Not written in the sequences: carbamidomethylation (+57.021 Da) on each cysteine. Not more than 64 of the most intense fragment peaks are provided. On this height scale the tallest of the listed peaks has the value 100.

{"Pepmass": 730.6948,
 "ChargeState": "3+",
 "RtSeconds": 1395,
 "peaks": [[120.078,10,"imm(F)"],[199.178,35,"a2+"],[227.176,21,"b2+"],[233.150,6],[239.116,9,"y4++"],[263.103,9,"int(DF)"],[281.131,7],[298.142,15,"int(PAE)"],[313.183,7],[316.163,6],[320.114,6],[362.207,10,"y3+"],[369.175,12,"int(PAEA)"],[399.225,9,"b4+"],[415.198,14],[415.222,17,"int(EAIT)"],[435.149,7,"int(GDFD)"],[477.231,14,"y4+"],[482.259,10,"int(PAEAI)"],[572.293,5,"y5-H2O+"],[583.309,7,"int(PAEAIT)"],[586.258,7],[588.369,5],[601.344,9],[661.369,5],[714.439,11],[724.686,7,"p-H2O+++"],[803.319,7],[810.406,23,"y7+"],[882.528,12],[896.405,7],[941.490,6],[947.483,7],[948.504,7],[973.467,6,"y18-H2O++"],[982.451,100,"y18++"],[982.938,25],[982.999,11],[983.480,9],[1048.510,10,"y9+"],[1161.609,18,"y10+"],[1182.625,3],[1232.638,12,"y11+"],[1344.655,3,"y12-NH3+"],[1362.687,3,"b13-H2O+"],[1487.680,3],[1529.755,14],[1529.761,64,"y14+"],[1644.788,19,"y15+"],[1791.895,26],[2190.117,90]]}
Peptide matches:
* LIGDFDPAEAITHGYIDSQK | 99%
Mods: none | Chemical formula: C98H148N24O33 | Theoretical neutral mass: 2189.0641 Da | Intensity explained: 60% | Backbone bonds with an ion: 10 of 19 | Neutral mass: 2189.063 Da

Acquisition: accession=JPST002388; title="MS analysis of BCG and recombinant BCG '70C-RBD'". Experimental condition: organism: Mycobacterium bovis BCG; medium: Sauton medium; extract: SDS-PAGE gel band, in-gel trypsin digest. Digestion enzyme: trypsin. The data come from TripleTOF 5600.